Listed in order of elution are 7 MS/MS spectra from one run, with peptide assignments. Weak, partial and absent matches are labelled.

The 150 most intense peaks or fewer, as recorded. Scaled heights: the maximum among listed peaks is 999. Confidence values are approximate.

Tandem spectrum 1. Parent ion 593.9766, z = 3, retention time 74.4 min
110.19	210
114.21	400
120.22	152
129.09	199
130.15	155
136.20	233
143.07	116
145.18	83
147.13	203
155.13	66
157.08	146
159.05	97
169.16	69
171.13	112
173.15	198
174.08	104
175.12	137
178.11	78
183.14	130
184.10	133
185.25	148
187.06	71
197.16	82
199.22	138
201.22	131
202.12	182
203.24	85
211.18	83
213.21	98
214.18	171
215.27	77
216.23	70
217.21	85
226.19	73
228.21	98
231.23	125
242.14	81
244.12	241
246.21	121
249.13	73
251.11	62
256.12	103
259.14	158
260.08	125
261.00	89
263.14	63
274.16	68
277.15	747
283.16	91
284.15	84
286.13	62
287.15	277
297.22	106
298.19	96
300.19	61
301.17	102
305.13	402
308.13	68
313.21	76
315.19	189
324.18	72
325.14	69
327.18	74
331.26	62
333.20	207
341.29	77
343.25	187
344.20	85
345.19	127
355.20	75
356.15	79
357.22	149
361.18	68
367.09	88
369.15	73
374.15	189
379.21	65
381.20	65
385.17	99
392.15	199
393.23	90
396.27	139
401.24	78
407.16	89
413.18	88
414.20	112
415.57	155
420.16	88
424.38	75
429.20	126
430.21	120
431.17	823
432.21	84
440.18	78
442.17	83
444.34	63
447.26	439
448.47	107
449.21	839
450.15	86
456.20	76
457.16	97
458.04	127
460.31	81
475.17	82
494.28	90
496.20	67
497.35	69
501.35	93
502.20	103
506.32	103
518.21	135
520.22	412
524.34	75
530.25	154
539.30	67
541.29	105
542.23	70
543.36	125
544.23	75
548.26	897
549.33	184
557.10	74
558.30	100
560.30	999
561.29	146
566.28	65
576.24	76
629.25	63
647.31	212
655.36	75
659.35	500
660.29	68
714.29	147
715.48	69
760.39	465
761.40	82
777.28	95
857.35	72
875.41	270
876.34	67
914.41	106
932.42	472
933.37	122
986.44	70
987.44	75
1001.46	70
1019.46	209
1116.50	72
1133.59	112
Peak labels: 129.09 y1-H2O, 147.13 y1, 246.21 y2, 277.15 a2, 287.15 b2-H2O, 305.13 b2, 315.19 y3-H2O, 333.20 y3, 374.15 b3-H2O, 392.15 b3, 429.20 y4-H2O or y8-H2O 2+, 431.17 b4-H2O, 432.21 b4-H2O isotope, 447.26 y4, 449.21 b4, 450.15 b4 isotope, 520.22 a5, 530.25 b5-H2O, 548.26 b5, 549.33 b5 isotope, 560.30 y5, 647.31 b6, 659.35 y6, 660.29 y6 isotope, 760.39 y7, 875.41 y8, 876.34 y8 isotope, 932.42 y9, 933.37 y9 isotope, 1001.46 y10-H2O, 1019.46 y10, 1116.50 y11-NH3, 1133.59 y11
Putative peptide: (ac)-VYSGVVNSGDTVLNSVK (prob. 85%)
Modifications: acetylation on the N-terminus | Cleavages seen: 15 of 16 | Order not shown by the fragments: V1-Y2

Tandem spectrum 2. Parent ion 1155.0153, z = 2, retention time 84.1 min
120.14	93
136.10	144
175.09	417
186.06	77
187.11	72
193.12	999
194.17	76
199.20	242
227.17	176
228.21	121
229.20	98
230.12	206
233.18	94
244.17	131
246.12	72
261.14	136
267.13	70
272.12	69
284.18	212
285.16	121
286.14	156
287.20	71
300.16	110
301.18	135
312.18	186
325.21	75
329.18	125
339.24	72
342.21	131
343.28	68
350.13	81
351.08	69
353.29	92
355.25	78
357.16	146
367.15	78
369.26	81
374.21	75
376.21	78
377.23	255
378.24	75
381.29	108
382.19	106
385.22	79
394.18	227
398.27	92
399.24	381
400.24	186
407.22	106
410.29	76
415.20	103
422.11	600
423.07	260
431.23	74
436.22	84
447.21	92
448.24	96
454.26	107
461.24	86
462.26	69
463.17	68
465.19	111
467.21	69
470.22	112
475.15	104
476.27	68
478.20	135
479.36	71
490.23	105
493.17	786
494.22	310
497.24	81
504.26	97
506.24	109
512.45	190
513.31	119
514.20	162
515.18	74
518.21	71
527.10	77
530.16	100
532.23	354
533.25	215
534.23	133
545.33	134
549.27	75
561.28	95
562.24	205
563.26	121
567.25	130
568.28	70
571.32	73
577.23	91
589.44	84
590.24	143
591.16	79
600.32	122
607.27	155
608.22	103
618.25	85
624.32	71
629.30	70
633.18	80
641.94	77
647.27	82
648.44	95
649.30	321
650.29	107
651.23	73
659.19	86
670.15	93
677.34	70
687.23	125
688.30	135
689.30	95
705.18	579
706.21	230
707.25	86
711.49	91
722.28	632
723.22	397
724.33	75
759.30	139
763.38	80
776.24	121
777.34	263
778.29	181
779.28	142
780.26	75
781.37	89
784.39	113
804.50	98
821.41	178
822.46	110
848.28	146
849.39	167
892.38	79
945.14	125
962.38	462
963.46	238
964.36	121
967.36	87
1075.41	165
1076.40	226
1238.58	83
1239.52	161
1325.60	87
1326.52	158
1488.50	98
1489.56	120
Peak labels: 136.10 Y immonium, 175.09 y1, 312.18 y2, 394.18 a4, 399.24 y3, 422.11 b4, 465.19 a5, 475.15 b5-H2O, 493.17 b5, 494.22 b5 isotope, 562.24 y4, 590.24 b6-NH3, 607.27 b6, 649.30 y5, 650.29 y5 isotope, 705.18 b7-NH3, 706.21 b7-NH3 isotope, 722.28 b7, 759.30 y6-H2O, 777.34 y6, 821.41 b8, 822.46 b8 isotope, 848.28 y7, 962.38 y8, 963.46 y8 isotope, 967.36 b9-NH3, 1075.41 y9, 1238.58 y10, 1325.60 y11
Putative peptide: LGDNANDVYSYLNAQSYSHR, carrying a sodium ion in place of a proton (+21.982 Da) at an undetermined site (prob. 90%)

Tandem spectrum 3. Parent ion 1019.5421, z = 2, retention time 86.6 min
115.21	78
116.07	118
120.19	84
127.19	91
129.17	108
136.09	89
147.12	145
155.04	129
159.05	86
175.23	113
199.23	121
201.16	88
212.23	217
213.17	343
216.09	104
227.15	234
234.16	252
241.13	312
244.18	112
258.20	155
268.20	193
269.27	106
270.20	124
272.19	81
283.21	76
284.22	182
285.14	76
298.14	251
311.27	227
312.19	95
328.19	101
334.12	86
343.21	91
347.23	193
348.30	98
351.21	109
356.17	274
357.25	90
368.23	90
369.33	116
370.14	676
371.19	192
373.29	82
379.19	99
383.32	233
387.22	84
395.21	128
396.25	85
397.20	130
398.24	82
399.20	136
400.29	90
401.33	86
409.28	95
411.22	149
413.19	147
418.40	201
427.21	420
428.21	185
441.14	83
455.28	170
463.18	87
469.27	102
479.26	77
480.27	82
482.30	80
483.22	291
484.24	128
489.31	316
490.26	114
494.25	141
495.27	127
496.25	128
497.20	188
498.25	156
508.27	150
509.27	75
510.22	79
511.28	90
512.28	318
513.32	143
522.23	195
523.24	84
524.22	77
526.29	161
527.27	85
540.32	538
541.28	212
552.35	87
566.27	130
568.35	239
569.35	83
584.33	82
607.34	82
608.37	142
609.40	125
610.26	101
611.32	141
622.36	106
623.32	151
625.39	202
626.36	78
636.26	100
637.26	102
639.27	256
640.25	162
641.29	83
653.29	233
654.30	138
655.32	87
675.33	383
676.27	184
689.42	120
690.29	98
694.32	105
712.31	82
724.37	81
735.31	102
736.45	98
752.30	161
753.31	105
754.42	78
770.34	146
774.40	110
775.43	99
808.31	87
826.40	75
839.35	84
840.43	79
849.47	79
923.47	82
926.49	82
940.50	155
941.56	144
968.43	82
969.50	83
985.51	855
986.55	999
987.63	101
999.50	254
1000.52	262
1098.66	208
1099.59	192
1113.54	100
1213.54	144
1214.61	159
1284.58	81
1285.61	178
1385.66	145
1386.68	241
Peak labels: 147.12 y1, 216.09 y2-H2O, 234.16 y2, 268.20 b3, 347.23 y3, 379.19 b4-H2O, 397.20 b4, 418.40 y4, 489.31 y5, 490.26 y5 isotope, 512.28 a5, 522.23 b5-H2O, 523.24 b5-H2O isotope, 540.32 b5, 541.28 b5 isotope, 625.39 a6, 653.29 b6, 675.33 y7, 676.27 y7 isotope, 754.42 b7, 774.40 y8, 940.50 b9, 985.51 y10, 1098.66 y11, 1213.54 y12, 1284.58 y13, 1385.66 y14
Putative peptide: LGPEE(me)ITADIPNVGEAALSK (prob. 75%); alternatively LGPE(me)EITADIPNVGEAALSK (prob. 10%)
The site of the modification is ambiguous.

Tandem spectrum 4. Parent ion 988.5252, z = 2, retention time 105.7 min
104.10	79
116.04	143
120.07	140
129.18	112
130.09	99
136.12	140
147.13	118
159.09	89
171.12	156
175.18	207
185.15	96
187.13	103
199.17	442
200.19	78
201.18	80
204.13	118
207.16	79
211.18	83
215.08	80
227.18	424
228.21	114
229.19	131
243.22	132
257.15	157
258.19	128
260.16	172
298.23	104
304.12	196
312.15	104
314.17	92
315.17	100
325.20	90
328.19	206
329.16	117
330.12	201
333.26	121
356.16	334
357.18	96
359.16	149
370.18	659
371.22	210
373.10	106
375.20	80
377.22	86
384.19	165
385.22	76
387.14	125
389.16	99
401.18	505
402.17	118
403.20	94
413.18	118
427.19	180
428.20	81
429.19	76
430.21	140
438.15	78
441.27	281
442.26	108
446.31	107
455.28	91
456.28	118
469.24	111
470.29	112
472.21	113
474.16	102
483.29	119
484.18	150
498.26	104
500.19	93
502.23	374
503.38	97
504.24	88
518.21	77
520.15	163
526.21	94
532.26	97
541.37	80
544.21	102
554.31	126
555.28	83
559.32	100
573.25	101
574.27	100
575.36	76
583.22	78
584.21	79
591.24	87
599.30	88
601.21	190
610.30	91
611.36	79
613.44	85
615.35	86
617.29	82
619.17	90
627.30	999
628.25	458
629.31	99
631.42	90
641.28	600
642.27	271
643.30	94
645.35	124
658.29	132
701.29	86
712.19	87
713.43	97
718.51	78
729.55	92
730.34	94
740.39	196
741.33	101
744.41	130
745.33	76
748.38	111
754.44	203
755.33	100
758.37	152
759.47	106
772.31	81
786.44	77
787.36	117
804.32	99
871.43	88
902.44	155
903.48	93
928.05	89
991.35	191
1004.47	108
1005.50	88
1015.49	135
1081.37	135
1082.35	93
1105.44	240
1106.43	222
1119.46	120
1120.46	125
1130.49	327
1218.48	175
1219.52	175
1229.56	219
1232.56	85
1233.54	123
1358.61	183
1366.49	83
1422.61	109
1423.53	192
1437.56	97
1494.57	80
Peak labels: 120.07 F immonium, 136.12 Y immonium, 175.18 y1, 199.17 a2, 227.18 b2, 304.12 y2, 370.18 b3, 371.22 b3 isotope, 384.19 y3-NH3, 401.18 y3, 402.17 y3 isotope, 455.28 a4, 483.29 b4, 554.31 b5, 583.22 a6, 611.36 b6, 627.30 y5, 628.25 y5 isotope, 740.39 y6 or b7-H2O, 758.37 b7, 871.43 b8, 903.48 y7, 1105.44 y9, 1422.61 y12
Putative peptide: IIE(me)LAGFLDSYIPEPER (prob. 85%)
Modifications: methylation on E3 | Cleavages seen: 12 of 16 | Order not shown by the fragments: D9-S10, Y11-I12, P13-E14

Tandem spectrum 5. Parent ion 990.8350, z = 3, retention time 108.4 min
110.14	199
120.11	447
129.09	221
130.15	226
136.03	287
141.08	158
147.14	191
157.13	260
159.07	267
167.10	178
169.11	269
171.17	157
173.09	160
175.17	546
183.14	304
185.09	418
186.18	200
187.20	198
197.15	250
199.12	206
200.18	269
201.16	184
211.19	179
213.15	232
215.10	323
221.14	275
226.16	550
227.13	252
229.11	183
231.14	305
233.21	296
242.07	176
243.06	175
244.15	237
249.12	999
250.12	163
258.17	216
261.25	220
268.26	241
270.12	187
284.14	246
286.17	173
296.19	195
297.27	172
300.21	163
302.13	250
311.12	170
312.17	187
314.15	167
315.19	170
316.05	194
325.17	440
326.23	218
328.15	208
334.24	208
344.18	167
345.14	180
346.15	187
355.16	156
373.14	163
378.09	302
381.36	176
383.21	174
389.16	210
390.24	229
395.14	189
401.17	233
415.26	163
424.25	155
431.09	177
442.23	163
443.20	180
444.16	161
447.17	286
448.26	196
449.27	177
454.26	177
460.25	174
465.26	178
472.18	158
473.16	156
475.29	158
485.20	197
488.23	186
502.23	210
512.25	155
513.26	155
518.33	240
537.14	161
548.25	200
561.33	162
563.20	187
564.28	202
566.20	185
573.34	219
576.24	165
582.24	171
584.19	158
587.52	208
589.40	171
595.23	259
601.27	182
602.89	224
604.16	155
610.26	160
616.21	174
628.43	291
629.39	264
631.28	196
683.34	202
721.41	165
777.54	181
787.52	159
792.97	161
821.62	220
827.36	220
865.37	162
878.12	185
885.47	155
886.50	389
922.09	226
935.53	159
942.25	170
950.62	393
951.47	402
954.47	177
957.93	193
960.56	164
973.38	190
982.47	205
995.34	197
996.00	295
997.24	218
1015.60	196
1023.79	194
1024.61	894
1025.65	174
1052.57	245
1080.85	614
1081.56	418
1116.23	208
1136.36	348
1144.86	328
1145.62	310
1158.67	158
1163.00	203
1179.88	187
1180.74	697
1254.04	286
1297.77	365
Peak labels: 120.11 F immonium, 175.17 y1, 221.14 a2, 231.14 b2-H2O, 249.12 b2, 378.09 b3, 465.26 b4, 628.43 y6, 683.34 b6, 721.41 y12 2+, 821.62 y14 2+, 885.47 y8, 950.62 y16 2+, 1080.85 y18 2+, 1144.86 y19 2+
Putative peptide: M(ox)TESFAQLFEESLK(cam)EIETRPGSIVR (prob. 70%)

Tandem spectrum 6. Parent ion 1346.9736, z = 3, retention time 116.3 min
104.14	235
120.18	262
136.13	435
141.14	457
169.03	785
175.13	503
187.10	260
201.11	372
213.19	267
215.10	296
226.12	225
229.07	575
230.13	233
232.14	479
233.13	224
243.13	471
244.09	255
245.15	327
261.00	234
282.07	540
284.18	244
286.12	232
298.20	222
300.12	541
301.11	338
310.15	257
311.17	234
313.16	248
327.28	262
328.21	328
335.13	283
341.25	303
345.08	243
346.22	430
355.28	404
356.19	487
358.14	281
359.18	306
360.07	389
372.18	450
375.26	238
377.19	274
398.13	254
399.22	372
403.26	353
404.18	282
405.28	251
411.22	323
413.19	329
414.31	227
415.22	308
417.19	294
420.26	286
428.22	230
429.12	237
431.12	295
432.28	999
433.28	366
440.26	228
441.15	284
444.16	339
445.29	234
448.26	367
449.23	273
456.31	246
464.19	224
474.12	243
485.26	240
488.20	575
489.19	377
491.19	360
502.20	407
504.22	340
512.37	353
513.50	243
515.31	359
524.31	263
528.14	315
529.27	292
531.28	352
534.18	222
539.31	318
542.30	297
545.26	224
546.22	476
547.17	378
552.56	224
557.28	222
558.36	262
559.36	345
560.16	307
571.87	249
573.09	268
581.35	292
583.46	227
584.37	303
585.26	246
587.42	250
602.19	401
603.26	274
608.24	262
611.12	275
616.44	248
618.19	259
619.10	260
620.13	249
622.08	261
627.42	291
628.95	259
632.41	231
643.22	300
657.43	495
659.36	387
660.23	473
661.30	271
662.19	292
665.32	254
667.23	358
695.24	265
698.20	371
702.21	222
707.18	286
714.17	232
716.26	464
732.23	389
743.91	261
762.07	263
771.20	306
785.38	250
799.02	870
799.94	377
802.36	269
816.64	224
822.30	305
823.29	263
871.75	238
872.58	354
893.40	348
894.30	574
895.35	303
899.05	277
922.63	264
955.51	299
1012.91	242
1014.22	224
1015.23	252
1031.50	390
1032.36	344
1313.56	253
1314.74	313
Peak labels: 104.14 M immonium, 120.18 F immonium, 136.13 Y immonium, 141.14 a2, 169.03 b2, 175.13 y1, 215.10 y2-NH3, 232.14 y2, 300.12 b3, 345.08 y3, 413.19 b4-H2O, 431.12 b4, 432.28 y4, 433.28 y4 isotope, 546.22 y5, 628.95 y11 2+, 659.36 y6, 660.23 b6, 822.30 y7, 893.40 y8, 1015.23 y19 2+, 1031.50 b10, 1313.56 y12
Putative peptide: APMMQTADGQIEESYSISAGLDFPSVGPQ(deam)HAYLNSIGR (prob. 75%)

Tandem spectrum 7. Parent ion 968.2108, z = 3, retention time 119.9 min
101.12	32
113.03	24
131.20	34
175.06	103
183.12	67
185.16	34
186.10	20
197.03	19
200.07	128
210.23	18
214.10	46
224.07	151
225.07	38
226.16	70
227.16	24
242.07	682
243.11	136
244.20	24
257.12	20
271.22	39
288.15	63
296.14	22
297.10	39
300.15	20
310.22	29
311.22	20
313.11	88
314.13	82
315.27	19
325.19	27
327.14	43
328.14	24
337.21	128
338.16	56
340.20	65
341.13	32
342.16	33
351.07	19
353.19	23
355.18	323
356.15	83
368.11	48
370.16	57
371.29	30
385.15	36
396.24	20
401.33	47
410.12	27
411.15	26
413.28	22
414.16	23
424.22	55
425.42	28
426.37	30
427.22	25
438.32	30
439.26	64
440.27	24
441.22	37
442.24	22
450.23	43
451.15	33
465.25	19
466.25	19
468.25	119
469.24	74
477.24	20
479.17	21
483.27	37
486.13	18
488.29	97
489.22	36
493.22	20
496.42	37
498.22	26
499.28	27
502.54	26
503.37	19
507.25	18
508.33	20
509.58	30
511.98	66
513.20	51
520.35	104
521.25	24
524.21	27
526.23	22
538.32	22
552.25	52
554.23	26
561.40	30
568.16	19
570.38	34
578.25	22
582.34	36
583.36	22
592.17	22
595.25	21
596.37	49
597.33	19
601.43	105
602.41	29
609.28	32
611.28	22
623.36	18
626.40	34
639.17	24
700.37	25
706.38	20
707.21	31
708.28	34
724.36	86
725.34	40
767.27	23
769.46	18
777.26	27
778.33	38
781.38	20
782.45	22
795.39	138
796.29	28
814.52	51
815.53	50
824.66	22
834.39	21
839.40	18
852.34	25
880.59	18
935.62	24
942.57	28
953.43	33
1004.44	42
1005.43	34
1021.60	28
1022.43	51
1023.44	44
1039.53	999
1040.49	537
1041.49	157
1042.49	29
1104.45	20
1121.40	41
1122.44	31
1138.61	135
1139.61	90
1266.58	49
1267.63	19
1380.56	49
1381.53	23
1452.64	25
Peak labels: 175.06 y1, 214.10 a2, 224.07 b2-H2O, 242.07 b2, 288.15 y2, 327.14 a3, 337.21 b3-H2O, 355.18 b3, 356.15 b3 isotope, 401.33 y3, 450.23 b4-H2O, 468.25 b4, 488.29 y4, 489.22 y4 isotope, 520.35 y9 2+, 578.25 b5-H2O, 596.37 b5, 597.33 b5 isotope, 601.43 y5, 602.41 y5 isotope, 700.37 y6, 706.38 b6-H2O, 724.36 b6, 725.34 b6 isotope, 778.33 b7-NH3, 795.39 b7, 796.29 b7 isotope, 814.52 y7, 834.39 b8-H2O, 852.34 b8, 942.57 y8, 953.43 b9, 1021.60 y9-H2O, 1039.53 y9, 1138.61 y10
Putative peptide: (ac)-AQILQQAGTSVLAQANQVPQNVLSLLR (prob. 80%)

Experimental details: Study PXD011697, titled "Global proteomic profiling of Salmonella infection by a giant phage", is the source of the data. Sampled organism(s): Salmonella phage SPN3US. Recorded for this sample: material: cells; medium: M9CA medium with glucose. Protein digestion was performed with trypsin. Spectrometer: Orbitrap Fusion Lumos. Fragments were measured at unit resolution, so match them within 0.5 m/z.